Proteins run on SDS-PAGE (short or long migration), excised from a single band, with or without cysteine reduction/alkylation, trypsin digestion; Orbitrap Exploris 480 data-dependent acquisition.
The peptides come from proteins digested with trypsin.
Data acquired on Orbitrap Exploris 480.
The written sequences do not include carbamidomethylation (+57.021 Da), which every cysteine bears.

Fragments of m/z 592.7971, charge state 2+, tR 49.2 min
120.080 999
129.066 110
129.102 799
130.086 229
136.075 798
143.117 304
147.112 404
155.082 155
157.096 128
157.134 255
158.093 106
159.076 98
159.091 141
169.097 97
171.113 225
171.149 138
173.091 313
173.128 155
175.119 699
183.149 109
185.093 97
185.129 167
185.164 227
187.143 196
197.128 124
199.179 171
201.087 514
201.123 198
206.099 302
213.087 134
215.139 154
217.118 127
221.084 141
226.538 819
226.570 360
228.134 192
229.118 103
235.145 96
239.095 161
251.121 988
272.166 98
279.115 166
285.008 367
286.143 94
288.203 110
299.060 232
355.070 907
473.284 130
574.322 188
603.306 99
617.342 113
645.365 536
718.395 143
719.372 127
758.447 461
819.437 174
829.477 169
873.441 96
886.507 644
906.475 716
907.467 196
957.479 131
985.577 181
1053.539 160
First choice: MFSTTEELVK
Match probability: 0.99
Formula: C52H85N11O18S; Precursor error: +0.1 ppm; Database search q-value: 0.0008; Precursor neutral mass: 1183.580 Da; Stretches of unproven order: E6-V9
Peak identities: 120.080 (imm. F), 129.102 (y1-H2O), 130.086 (y1-NH3), 147.112 (y1), 251.121 (a2), 279.115 (b2), 617.342 (y5), 718.395 (y6), 819.437 (y7), 906.475 (y8), 1053.539 (y9)